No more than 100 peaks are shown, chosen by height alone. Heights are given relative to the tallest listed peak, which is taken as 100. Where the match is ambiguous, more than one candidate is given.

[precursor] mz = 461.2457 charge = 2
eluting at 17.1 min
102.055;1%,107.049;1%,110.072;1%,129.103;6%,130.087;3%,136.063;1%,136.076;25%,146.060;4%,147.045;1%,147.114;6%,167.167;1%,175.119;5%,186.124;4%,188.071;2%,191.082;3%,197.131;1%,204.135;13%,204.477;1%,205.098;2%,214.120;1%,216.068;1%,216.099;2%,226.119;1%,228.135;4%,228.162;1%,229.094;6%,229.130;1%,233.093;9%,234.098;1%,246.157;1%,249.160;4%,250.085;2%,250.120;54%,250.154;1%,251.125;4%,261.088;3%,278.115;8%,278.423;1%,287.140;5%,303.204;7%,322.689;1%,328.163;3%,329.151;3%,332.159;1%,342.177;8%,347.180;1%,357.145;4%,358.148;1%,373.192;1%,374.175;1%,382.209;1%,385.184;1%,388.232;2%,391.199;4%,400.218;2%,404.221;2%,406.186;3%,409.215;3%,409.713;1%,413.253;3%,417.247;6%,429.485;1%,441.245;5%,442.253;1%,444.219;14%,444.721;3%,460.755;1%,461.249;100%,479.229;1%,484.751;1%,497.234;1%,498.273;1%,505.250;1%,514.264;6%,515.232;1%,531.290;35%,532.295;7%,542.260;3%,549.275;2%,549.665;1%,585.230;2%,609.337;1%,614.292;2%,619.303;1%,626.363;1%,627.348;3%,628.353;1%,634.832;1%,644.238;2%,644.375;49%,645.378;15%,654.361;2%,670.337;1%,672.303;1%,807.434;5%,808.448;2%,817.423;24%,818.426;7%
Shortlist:
  NYLNNVGK 99%
Mods: none
Chemical formula: C40H64N12O13
Monoisotopic mass: 920.4716 Da
Mass error: +5.7 ppm
Intensity explained: 54%
Cleavages seen: 7 of 7
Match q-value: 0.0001
Observed mass: 920.477 Da
Residues the ladder does not order: none
Assigned peaks:
| m/z | ion |
|---|---|
| 129.103 | y1-H2O |
| 130.087 | y1-NH3 |
| 136.076 | immonium Y |
| 147.114 | y1 |
| 186.124 | y2-H2O |
| 204.135 | y2 |
| 214.120 | internal NV |
| 228.135 | internal LN |
| 229.094 | internal NN |
| 250.120 | a2 |
| 251.125 | a2 isotope |
| 261.088 | b2-NH3 |
| 278.115 | b2 |
| 303.204 | y3 |
| 322.689 | y6++ |
| 328.163 | internal NNV |
| 342.177 | internal LNN |
| 373.192 | b3-H2O |
| 374.175 | b3-NH3 |
| 385.184 | internal NNVG |
| 391.199 | b3 |
| 400.218 | y4-NH3 |
| 404.221 | y7++ |
| 417.247 | y4 |
| 441.245 | internal LNNV |
| 442.253 | internal LNNV isotope |
| 514.264 | y5-NH3 |
| 531.290 | y5 |
| 532.295 | y5 isotope |
| 627.348 | y6-NH3 |
| 628.353 | y6-NH3 isotope |
| 644.375 | y6 |
| 645.378 | y6 isotope |
| 807.434 | y7 |

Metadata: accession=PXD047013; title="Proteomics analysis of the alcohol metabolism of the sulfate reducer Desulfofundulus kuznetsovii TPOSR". The origin of the sample is Desulfofundulus sp. TPOSR. Sample conditions: strain: TPOSR (DSM 110707); genome: GCF_011393055.1; material: cells; treatment: lactate (20 mM) as electron donor; time: mid-exponential phase. Proteins were subjected to digestion with trypsin. The fragmentation method was HCD, and the measurements were made on Orbitrap Exploris 480.